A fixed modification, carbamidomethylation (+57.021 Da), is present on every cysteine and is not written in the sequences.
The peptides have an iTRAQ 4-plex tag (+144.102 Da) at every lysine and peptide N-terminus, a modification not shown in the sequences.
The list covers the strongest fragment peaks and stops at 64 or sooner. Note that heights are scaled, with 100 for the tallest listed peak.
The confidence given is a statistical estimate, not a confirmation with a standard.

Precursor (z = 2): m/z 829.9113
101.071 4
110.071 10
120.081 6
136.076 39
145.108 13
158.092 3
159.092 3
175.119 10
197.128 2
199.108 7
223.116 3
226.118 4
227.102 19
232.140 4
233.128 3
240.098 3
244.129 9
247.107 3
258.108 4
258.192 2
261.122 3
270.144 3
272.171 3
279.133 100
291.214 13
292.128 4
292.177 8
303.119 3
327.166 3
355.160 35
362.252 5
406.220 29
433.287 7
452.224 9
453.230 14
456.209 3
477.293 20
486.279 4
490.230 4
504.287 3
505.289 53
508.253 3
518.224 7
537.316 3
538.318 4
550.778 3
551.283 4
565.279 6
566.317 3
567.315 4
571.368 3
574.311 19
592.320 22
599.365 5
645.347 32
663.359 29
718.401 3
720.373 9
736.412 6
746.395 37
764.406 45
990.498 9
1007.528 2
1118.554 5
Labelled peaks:
ion	m/z
y2	279.133
b1	292.177
b2	406.220
b3	505.289
b4	592.320
b5	663.359
b6	764.406
b8	990.498
b9	1118.554
y2-H2O	261.122
b4-H2O	574.311
b5-H2O	645.347
b6-H2O	746.395
a3	477.293
a6	736.412
internal-VP	197.128
internal-TP	199.108
internal-PE	227.102
internal-EQ-H2O	240.098
internal-EQ	258.108
internal-ATP	270.144
internal-QY	292.128
internal-PEQ	355.160
internal-TPEQ	456.209
internal-PEQY	518.224
imm. Q	101.071
imm. F	120.081
imm. Y	136.076
whole tag	145.108
Candidates, best first: {"FNVSATPEQYVPY": "99%"}
PTMs: only the fixed ones
Elemental formula: C75[13C]3H111N16[15N]O23
Theoretical neutral mass: 1657.8110 Da
Precursor error: -1.8 ppm
Matched intensity: 77%
Backbone bonds with an ion: 9 of 12
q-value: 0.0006
Taxon: Mus musculus
Observed mass: 1657.808 Da
Termini: one end was not made by the enzyme

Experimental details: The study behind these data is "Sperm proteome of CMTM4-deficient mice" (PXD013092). Source organism: Mus musculus. The peptides result from digestion with trypsin. Mass spectrometer: Q Exactive.